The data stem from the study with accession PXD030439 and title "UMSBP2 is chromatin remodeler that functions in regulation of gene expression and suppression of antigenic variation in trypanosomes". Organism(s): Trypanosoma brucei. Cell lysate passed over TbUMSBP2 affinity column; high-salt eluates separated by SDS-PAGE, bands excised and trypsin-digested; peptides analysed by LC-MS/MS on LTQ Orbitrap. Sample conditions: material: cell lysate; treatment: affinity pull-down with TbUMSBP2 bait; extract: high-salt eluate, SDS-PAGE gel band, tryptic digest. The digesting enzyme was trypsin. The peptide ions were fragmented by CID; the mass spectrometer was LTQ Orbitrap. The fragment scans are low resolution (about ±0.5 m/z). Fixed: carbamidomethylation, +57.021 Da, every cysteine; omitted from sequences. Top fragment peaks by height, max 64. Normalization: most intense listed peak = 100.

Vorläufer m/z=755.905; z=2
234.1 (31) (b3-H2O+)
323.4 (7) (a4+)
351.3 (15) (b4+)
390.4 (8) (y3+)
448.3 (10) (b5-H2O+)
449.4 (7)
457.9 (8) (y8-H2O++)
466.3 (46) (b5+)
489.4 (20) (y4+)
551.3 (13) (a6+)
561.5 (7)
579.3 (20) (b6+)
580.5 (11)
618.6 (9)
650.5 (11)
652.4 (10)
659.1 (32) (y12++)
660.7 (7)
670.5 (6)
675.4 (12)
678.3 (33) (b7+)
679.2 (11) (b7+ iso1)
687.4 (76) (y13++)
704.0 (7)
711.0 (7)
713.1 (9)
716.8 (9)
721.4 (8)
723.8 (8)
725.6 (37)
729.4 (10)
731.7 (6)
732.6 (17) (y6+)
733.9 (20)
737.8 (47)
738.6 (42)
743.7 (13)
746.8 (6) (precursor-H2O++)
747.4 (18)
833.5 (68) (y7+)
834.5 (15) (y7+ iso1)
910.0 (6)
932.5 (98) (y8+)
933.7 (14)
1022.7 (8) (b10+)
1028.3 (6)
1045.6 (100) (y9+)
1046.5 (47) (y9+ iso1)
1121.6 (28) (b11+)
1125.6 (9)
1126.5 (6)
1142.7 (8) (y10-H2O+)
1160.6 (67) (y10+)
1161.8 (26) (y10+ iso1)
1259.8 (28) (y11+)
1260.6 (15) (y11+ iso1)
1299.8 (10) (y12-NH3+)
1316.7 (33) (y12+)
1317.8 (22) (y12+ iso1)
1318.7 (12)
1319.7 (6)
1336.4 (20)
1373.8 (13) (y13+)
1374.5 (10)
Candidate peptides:
#1 HGGVDIVTNEVSKR (prob. 0.99)
Mods: none; Elemental formula: C63H107N21O22; Backbone bonds with an ion: 10 of 13; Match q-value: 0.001; Taxon: Trypanosoma brucei; Measured neutral mass: 1509.795 Da; Order taken from the database: N9-E10, S12-R14